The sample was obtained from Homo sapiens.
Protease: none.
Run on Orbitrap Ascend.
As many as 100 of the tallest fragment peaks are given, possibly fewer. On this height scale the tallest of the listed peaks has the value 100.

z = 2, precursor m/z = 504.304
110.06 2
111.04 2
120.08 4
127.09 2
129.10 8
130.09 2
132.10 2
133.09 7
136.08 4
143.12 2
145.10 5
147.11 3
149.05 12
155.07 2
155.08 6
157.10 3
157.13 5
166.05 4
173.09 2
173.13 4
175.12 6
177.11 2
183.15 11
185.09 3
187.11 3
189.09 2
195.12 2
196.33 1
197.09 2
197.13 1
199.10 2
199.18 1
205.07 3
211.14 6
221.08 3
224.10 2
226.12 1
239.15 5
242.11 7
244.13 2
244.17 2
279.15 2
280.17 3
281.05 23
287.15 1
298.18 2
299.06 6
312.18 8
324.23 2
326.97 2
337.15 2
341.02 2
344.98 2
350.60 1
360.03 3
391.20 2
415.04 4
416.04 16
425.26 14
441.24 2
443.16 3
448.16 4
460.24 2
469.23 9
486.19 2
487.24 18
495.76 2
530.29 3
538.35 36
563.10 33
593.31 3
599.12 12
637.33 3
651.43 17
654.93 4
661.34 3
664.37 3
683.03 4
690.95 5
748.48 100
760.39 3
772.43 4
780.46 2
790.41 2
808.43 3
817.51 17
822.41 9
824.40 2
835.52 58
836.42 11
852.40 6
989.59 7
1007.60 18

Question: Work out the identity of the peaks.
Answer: 175.12 [y1]; 312.18 [y2]; 425.26 [y3]; 538.35 [y4]; 651.43 [y5]; 748.48 [y6]; 835.52 [y7]; 173.09 [b2]; 817.51 [y7-H2O]; 155.08 [b2-H2O]; 242.11 [b3-H2O]; 145.10 [a2]; 1007.60 [p]; 157.10 [int SP-CO]; 183.15 [int PI-CO]; 185.09 [int SP]; 189.09 [int TS]; 211.14 [int PI]; 280.17 [int SPI-H2O]; 298.18 [int SPI]; 324.23 [int PII]

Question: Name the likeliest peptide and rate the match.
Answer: ATSPIIIHR (0.99)

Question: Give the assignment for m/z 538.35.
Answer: mz=538.35; ion=y4; description=the last 4 residues (IIHR), charge 1+

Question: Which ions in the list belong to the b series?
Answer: b2.